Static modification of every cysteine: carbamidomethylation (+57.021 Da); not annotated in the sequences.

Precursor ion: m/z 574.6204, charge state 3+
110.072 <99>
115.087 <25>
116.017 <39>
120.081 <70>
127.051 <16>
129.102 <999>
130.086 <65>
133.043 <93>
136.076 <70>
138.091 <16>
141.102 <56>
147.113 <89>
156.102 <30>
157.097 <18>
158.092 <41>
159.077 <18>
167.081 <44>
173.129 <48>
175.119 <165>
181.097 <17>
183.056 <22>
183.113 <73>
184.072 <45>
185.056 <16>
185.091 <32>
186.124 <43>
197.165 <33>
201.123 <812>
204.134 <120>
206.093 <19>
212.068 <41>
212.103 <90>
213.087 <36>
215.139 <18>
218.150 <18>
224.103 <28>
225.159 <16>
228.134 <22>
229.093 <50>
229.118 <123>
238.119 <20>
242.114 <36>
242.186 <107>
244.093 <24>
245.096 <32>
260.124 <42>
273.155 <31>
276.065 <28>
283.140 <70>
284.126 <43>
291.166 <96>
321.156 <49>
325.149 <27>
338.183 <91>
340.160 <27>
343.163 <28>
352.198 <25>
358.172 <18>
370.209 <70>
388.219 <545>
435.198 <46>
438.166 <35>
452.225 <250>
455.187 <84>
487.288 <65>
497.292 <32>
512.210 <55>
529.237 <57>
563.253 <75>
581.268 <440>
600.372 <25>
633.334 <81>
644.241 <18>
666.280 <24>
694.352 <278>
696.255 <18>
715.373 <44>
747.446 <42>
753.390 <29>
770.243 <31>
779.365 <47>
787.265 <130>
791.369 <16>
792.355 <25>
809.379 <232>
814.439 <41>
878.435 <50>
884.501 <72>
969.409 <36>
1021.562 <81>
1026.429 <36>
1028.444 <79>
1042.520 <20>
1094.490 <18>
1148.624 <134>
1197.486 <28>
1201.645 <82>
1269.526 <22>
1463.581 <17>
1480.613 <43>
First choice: DLNNPM(ox)HHFLVPSGK
How sure: secure, 99%
Competing matches: none
Mods: oxidation on M6 | Explained intensity: 46% | Backbone bonds with an ion: 11 of 14 | Precursor neutral mass: 1720.839 Da | Order taken from the database: D1-L2, N4-M6
Explained peaks: 147.11 y1, 204.13 y2, 291.17 y3, 388.22 y4, 487.29 y5, 600.37 y6, 747.45 y7, 884.50 y8, 1021.56 y9, 229.12 b2, 343.16 b3, 129.10 y1-H2O, 130.09 y1-NH3, 186.12 y2-H2O, 273.16 y3-H2O, 370.21 y4-H2O, 1201.65 y11-CH4SO, 325.15 b3-H2O, 779.37 b14-H2O 2+, 201.12 a2, 224.10 int. PSG-H2O, 242.11 int. PSG, 666.28 int. PM(ox)HHF, 110.07 immonium H, 120.08 immonium F

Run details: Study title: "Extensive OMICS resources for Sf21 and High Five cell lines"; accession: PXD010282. The study's record names Spodoptera frugiperda and Trichoplusia ni. Recorded for this sample: strain: Sf21; material: cells; extract: tryptic peptides, high pH reversed-phase prefractionated; method: MaxQuant Andromeda peak list, HCD FTMS. Digestion: trypsin. Note that fragments of known charge are reported as if singly charged.